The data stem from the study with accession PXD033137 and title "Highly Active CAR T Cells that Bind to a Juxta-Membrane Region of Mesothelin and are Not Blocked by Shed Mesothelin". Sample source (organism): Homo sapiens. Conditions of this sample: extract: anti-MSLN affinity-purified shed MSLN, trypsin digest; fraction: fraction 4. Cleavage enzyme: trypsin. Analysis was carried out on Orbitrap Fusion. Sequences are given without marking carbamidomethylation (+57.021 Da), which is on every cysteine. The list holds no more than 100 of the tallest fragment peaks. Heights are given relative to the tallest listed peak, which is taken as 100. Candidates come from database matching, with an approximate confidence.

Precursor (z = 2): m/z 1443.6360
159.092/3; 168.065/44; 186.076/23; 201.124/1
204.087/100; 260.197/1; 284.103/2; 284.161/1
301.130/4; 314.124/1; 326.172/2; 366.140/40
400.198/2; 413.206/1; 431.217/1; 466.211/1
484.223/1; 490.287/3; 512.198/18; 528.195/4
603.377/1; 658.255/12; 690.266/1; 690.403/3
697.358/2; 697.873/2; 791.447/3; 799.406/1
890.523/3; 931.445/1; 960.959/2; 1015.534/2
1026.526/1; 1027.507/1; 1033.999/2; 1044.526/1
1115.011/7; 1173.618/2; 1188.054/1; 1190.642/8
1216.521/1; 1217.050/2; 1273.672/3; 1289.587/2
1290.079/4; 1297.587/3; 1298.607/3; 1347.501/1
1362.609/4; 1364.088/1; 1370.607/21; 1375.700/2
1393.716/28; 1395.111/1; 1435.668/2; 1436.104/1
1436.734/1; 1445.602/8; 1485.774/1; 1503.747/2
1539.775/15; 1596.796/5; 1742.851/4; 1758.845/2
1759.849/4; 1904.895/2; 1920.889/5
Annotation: 159.09 [imm W]; 168.07 [oxonium HexNAc-2H2O]; 186.08 [oxonium HexNAc-H2O]; 201.12 [internal VT]; 204.09 [oxonium HexNAc]; 260.20 [y2]; 284.10 [b2-NH3]; 301.13 [b2]; 366.14 [oxonium HexHexNAc]; 400.20 [b3]; 431.22 [internal TSLE]; 484.22 [b4-NH3]; 490.29 [y4]; 512.20 [oxonium HexHexNAcFuc]; 528.20 [oxonium Hex2HexNAc]; 603.38 [y5]; 690.40 [y6]; 697.36 [Y1++]; 791.45 [y7]; 890.52 [y8]; 931.45 [b8]; 960.96 [Y4++]; 1026.53 [b9-H2O]; 1027.51 [b9-NH3]; 1044.53 [b9]; 1190.64 [Y0]; 1393.72 [Y1]; 1539.78 [Y1+Fuc]; 1596.80 [Y2]; 1742.85 [Y2+Fuc]; 1758.85 [Y3]; 1759.85 [Y3 M+1]; 1920.89 [Y4]
First choice: WNVTSLETLK, glycosylated (about 1696 Da of glycan, composition uncertain)
Probability: 90%
Precursor neutral mass: 2885.257 Da